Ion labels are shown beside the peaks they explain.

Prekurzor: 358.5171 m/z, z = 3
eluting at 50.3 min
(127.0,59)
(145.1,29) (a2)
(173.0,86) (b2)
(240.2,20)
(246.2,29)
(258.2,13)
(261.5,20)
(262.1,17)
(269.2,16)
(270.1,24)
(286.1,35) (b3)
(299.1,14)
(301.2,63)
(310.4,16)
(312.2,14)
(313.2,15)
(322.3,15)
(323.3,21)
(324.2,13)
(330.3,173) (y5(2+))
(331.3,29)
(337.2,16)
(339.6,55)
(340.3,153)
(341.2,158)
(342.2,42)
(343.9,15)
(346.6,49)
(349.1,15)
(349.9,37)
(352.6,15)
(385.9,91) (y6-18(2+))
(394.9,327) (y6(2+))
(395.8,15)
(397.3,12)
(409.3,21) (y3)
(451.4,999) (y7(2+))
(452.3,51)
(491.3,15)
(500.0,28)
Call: GDIEHIFSR (99%)
Mods: none | Monoisotopic mass: 1072.5302 Da | Error: -0.6 ppm | Matched intensity: 62% | Precursor neutral mass: 1072.529 Da | Order not shown by the fragments: G1-D2, H5-I6, F7-R9

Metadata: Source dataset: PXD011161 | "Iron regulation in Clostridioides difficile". In terms of species, the sample is from Clostridioides difficile 050-P50-2011. Experimental condition: material: cells (cytoplasmic proteome); genotype: wild type; treatment: low iron; dose: 0.2 µM iron; time: exponential growth phase; medium: Clostridium difficile minimal medium (CDMM). Digestion of the proteins employed trypsin. Fragment spectra were generated by CID and measured on LTQ Orbitrap Elite. Fragments were measured at unit resolution, so match them within 0.5 m/z.